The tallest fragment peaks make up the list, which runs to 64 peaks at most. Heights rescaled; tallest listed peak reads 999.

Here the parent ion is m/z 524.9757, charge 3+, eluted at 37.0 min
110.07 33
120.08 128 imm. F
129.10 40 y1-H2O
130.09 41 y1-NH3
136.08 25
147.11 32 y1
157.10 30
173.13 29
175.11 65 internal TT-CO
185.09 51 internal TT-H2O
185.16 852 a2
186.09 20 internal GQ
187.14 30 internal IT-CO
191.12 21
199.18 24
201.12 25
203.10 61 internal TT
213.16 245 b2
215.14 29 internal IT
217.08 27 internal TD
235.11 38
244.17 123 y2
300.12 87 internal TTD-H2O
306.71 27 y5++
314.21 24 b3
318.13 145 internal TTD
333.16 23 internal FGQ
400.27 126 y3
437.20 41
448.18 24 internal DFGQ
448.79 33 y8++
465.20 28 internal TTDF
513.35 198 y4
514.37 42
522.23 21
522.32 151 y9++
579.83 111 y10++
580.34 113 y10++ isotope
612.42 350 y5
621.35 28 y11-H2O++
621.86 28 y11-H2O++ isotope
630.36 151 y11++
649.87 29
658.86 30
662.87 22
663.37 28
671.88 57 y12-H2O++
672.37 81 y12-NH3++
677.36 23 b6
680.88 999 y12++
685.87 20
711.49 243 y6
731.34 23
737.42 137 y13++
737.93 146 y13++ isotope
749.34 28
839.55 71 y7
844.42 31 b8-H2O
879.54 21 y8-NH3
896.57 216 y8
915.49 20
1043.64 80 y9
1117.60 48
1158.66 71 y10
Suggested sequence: VITTDFGQVVLRPK
Probability: 99%
Modified residues: none
Molecular formula: C72H121N19O20
Calculated mass: 1571.9035 Da
Share of listed intensity explained: 91%
Bonds covered: 13 of 13
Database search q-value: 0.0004
Peptide ends: one end was not made by the enzyme

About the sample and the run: Experimental condition: run type: standard; material: synthetic tryptic peptide pool. Acquisition: HCD on Orbitrap Fusion ETD. The sample consists of synthetic peptides.